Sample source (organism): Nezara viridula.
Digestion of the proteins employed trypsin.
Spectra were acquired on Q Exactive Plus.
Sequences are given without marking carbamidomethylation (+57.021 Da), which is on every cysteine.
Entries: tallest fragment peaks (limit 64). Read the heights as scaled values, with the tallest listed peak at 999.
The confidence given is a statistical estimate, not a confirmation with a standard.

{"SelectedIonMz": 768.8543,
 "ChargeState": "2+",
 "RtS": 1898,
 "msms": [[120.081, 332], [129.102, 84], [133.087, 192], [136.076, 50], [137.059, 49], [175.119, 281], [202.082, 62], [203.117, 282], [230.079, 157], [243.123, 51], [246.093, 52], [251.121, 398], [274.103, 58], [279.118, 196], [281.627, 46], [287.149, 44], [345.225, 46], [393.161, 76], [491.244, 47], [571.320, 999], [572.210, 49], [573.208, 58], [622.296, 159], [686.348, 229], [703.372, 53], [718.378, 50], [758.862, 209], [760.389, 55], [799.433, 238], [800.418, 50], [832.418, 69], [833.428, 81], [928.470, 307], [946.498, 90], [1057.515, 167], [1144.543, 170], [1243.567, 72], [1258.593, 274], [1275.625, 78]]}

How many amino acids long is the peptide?
Residue count: 13.

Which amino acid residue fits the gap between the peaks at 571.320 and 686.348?
Peak-to-peak difference 115.028; matches aspartate (D), residue mass 115.027.

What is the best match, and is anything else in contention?
FMNSEELDPEAVR [very strong, 99%]

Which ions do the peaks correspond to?
571.32 → y5
251.12 → a2
120.08 → imm(F)
928.47 → y8
175.12 → y1
1258.59 → y11
799.43 → y7
686.35 → y6
279.12 → b2
1144.54 → y10
1057.52 → y9
393.16 → b3
202.08 → NS internal
246.09 → MN internal
345.23 → y3

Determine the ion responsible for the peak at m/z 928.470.
The signal at m/z 928.470 is annotated y8: the last 8 residues (ELDPEAVR), charge 1+.

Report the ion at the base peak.
m/z 571.320 is labelled y5, which refers to the last 5 residues (PEAVR), charge 1+.